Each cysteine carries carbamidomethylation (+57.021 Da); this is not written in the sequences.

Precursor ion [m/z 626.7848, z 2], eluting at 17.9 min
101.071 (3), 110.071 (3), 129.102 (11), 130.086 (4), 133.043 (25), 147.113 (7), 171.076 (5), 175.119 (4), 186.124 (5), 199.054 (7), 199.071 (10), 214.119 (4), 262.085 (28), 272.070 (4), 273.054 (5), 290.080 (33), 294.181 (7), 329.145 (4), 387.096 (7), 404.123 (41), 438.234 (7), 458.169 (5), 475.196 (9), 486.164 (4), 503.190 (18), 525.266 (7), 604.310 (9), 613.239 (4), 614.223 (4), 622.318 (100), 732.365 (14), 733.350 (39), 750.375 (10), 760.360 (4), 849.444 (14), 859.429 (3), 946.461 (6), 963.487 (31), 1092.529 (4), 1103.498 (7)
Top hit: CENVQPSGSFK, secure
PTMs: only the fixed ones
Intensity explained: 90%
Bonds covered: 9 of 10
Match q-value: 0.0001
Protein match: Serine dehydratase-like (SDSL, Q96GA7)
Location: 38-48
Measured neutral mass: 1251.555 Da
Peaks accounted for: {"101.071": "Imm-Q", "129.102": "y1-H2O", "130.086": "y1-NH3", "133.043": "a1", "147.113": "y1", "186.124": "int NV-CO", "214.119": "int NV", "262.085": "a2", "272.070": "b2-H2O", "290.080": "b2", "294.181": "y2", "329.145": "int PSGS", "387.096": "b3-NH3", "404.123": "b3", "438.234": "y4", "475.196": "a4", "486.164": "b4-NH3", "503.190": "b4", "525.266": "y5", "604.310": "y6-H2O", "613.239": "b5-H2O", "614.223": "b5-NH3", "622.318": "y6", "732.365": "y7-H2O", "733.350": "y7-NH3", "750.375": "y7", "849.444": "y8", "946.461": "y9-NH3", "963.487": "y9", "1092.529": "y10"}

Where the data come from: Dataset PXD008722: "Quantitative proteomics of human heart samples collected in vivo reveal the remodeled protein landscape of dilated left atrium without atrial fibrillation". The sample under study is from Homo sapiens. Recorded for this sample: material: right atrium biopsy; clinical group: mitral valve regurgitation; fraction: 3. Protein cleavage by trypsin. Fragmentation: HCD; instrument: Q Exactive.